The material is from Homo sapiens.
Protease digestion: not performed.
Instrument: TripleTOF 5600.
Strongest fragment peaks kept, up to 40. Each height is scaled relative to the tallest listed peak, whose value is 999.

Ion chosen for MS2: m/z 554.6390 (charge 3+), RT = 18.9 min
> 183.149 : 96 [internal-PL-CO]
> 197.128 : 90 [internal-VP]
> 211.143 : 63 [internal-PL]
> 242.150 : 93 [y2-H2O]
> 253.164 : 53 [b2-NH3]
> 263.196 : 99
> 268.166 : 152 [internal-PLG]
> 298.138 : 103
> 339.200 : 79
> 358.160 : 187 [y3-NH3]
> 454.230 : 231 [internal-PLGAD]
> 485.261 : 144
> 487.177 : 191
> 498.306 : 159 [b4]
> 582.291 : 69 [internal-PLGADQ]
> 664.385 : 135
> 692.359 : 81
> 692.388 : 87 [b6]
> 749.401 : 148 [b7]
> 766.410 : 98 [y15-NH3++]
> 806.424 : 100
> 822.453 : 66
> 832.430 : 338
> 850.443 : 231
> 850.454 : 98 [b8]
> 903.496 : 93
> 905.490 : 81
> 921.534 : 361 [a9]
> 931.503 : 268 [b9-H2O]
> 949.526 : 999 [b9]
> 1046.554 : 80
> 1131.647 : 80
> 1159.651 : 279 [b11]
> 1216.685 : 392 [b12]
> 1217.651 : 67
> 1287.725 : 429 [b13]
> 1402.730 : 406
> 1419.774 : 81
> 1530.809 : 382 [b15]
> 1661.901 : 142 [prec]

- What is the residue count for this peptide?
  Residue count: 16.

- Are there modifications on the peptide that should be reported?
  Nope.

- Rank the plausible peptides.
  {"IRLDGHGTVPLGADQI": "high, 99%"}

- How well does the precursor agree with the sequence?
  m/z calculated: 554.6372. Resulting error: +3.3 ppm.

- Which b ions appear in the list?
  b4, b6, b7, b8, b9, b11, b12, b13 and b15.